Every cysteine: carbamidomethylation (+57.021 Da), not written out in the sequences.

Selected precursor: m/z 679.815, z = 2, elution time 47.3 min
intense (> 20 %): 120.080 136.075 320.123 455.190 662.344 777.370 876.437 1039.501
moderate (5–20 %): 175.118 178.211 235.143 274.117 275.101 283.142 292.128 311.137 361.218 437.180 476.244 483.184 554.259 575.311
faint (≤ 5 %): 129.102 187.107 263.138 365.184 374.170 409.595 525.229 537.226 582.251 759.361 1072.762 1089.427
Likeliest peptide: N(+0.98)GFYVDSVDSVR
Certainty: 98%
Mods: deamidation on N1
Intensity explained: 89%
Backbone bonds with an ion: 8 of 11
Observed mass: 1357.615 Da
Stretches of unproven order: N1-F3, S10-V11
Ion assignments:
y7	777.370
y8	876.437
Imm-F	120.080
y6	662.344
y9	1039.501
b3	320.123
a4	455.190
Imm-Y	136.075
y3	361.218
b4	483.184
a3	292.128
y4	476.244
internal YV-CO	235.143
internal FY-CO	283.142
y1	175.118
internal FY	311.137
y5	575.311
a5	554.259
y7-H2O	759.361
internal YV	263.138
b5	582.251
internal FYVD	525.229
internal SV	187.107

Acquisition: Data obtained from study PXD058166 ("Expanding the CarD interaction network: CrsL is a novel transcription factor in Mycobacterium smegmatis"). Organism: Mycolicibacterium smegmatis. Peptides were generated by digestion with trypsin. Acquisition: HCD on Orbitrap Fusion Lumos.